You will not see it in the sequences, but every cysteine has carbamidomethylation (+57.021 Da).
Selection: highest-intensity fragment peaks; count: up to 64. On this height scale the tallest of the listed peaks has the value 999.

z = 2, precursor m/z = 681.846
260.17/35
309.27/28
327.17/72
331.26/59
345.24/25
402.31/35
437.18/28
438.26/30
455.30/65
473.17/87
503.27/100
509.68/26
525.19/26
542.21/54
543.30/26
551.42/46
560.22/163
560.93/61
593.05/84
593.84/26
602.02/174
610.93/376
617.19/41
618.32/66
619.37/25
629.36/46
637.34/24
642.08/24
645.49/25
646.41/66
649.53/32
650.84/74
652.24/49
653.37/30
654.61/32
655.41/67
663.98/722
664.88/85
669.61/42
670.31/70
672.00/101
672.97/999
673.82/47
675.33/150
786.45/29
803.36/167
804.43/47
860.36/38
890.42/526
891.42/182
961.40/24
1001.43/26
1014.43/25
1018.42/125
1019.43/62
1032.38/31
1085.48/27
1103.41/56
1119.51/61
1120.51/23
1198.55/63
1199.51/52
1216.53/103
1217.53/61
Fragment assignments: {"y2": 260.17, "y3": 331.26, "y5": 503.27, "y6": 618.32, "y7": 675.33, "y8": 803.36, "y9": 890.42, "y10": 1018.42, "y10++": 509.68, "y11": 1119.51, "y12++": 610.93, "y13++": 646.41, "b4": 345.24, "b5": 473.17, "b6": 560.22, "b9": 860.36, "b10": 961.40, "b11": 1032.38, "b12": 1103.41, "b13": 1216.53, "y8-NH3": 786.45, "y10-NH3": 1001.43, "y12-H2O++": 602.02, "b4-H2O": 327.17, "b5-H2O": 455.30, "b6-H2O": 542.21, "b7-H2O": 670.31, "b11-H2O": 1014.43, "b12-H2O": 1085.48, "b13-H2O": 1198.55, "precursor-H2O++": 672.97, "y6 iso1": 619.37, "y8 iso1": 804.43, "y9 iso1": 891.42, "y10 iso1": 1019.43, "y11 iso1": 1120.51, "b13 iso1": 1217.53}
Candidate peptides: {"AATTQSQGDTAAIK": "99%"}
Mods: none
Chemical formula: C55H95N17O23
Explained intensity: 69%
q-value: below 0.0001
Stretches of unproven order: none

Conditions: The sample originates from Magallana gigas. Sample details: material: gill mitochondria; extract: phosphoprotein-enriched mitochondrial proteins. Proteins were subjected to digestion with trypsin. Precursors were fragmented using CID. Expect fragment mass errors of up to 0.5 m/z.